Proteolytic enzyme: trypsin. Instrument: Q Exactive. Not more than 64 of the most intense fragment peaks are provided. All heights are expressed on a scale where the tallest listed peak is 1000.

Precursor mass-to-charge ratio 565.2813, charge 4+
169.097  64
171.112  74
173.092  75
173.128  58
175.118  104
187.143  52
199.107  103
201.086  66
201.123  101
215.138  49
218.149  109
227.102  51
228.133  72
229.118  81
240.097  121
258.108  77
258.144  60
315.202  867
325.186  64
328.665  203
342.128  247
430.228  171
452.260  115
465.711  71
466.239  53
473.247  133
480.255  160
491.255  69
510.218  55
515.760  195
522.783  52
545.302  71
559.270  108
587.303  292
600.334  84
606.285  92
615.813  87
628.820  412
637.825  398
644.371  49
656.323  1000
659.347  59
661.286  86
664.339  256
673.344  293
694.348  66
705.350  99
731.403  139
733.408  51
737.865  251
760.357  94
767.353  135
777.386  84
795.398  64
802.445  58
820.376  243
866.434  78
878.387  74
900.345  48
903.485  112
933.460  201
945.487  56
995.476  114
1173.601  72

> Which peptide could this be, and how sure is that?
LTQHPRPDVETAEQPEDPAK (confident)

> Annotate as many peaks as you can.
218.149 y2 | 315.202 y3 | 430.228 y4 | 559.270 y5 | 656.323 y6 | 328.665 y6^2 | 215.138 b2 | 480.255 b4 | 733.408 b6 | 945.487 b8 | 473.247 b8^2 | 522.783 b9^2 | 1173.601 b10 | 587.303 b10^2 | 637.825 b11^2 | 673.344 b12^2 | 737.865 b13^2 | 201.123 y2-NH3 | 767.353 y7-NH3 | 325.186 b3-H2O | 628.820 b11-H2O^2 | 664.339 b12-H2O^2 | 187.143 a2 | 452.260 a4 | 169.097 int(PA) | 173.092 int(TA) | 199.107 int(PE-CO) | 201.086 int(AE) | 227.102 int(PE) | 229.118 int(VE) | 240.097 int(EQ-H2O) | 258.108 int(EQ) | 342.128 int(PED) | 466.239 int(PRPD) | 510.218 int(PEDPA) | 694.348 int(PRPDVE)

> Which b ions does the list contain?
b2, b4, b6, b8, b9, b10, b11, b12 and b13.

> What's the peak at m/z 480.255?
The signal at m/z 480.255 is annotated b4: the first 4 residues (LTQH), charge 1+.